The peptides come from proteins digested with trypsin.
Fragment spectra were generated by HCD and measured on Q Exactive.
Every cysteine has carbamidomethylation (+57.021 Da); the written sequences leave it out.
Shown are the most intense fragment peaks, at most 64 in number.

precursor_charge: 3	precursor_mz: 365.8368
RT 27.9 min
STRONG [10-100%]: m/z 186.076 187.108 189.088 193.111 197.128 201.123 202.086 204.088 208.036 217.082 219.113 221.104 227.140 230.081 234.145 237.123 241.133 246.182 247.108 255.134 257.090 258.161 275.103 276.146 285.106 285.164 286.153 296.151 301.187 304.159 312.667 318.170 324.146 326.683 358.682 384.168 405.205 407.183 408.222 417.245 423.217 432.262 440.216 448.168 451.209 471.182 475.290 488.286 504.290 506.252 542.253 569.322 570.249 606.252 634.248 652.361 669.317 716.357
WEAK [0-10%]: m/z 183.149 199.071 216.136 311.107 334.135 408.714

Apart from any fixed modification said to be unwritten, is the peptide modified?
Yes. Modification entry: oxidation on M4.

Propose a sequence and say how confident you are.
DTYM[Oxidation]HWVK (confidence 0.99)

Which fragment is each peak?
| m/z | ion |
|---|---|
| 189.088 | a2 |
| 199.071 | b2-H2O |
| 217.082 | b2 |
| 246.182 | y2 |
| 285.164 | y4^2 |
| 326.683 | y5-CH4SO^2 |
| 358.682 | y5^2 |
| 423.217 | internal HWV |
| 432.262 | y3 |
| 440.216 | y6^2 |
| 448.168 | internal YM[Oxidation]H |
| 471.182 | internal M[Oxidation]HW |
| 569.322 | y4 |
| 570.249 | internal M[Oxidation]HWV |
| 634.248 | internal YM[Oxidation]HW |
| 652.361 | y5-CH4SO |
| 716.357 | y5 |